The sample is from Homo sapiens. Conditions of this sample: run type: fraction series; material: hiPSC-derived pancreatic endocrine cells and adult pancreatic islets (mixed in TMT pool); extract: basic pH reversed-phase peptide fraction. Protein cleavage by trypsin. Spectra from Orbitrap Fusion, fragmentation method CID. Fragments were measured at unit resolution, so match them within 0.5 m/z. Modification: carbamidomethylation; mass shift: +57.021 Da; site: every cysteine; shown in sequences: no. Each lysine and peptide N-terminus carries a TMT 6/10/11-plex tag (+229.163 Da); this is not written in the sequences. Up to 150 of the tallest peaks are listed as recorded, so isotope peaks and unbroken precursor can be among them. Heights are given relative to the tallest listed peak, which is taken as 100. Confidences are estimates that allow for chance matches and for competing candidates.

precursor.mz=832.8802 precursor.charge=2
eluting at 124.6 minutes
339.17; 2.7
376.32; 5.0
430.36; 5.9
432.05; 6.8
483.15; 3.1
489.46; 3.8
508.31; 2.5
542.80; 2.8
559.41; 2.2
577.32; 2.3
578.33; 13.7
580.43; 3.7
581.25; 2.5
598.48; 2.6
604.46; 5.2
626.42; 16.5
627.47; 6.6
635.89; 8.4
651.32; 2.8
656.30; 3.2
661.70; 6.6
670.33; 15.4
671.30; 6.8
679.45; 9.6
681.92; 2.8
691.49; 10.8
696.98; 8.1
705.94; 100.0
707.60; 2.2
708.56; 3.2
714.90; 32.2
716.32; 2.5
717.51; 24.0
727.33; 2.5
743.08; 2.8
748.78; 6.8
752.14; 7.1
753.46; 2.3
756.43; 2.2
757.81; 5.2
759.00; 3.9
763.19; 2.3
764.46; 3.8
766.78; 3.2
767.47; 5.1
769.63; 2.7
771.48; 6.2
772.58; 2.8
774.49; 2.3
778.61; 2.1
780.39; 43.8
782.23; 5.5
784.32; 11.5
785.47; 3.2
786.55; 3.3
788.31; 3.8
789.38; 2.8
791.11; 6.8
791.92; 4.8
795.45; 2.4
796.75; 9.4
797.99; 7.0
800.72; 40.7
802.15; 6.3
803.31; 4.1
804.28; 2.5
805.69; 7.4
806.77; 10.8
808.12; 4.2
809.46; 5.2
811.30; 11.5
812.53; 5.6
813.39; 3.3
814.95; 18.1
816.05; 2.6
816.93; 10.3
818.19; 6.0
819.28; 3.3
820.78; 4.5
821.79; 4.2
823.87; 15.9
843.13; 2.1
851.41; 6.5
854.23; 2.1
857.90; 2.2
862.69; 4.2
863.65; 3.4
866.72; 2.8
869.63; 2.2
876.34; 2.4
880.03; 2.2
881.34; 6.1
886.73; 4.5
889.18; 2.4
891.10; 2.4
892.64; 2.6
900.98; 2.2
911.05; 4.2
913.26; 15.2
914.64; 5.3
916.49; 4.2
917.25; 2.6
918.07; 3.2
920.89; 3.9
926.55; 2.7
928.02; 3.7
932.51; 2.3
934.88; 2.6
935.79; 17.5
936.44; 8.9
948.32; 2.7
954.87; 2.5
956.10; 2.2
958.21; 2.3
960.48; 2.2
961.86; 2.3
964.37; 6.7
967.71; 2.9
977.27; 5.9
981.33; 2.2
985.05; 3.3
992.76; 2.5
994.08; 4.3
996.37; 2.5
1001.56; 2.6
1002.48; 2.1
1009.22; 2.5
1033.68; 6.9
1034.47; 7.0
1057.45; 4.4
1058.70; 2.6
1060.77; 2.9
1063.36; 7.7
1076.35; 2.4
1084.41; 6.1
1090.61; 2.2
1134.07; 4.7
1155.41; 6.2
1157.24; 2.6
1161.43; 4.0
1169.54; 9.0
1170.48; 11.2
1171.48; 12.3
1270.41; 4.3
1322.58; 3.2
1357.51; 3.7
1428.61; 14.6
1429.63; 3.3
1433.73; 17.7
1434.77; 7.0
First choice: FMYLEGNADSAMS, 90%
PTMs: only the fixed ones; Theoretical neutral mass: 1663.7425 Da; Error: +2.0 ppm; Share of listed intensity explained: 10%; Backbone bonds with an ion: 7 of 12; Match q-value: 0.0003; Source protein: Tumor necrosis factor receptor superfamily member 10B (TNFRSF10B, O14763); Protein positions: 428-440; Observed mass: 1663.746 Da
Ion assignments: precursor-H2O²⁺ = 823.87; b5 = 913.26; b11 = 1428.61; b4 = 784.32; y8 = 752.14; b8 = 1155.41; y9 = 881.34; b7 = 1084.41; b10 = 1357.51; b11 13C = 1429.63; b4 13C = 785.47; b2 = 508.31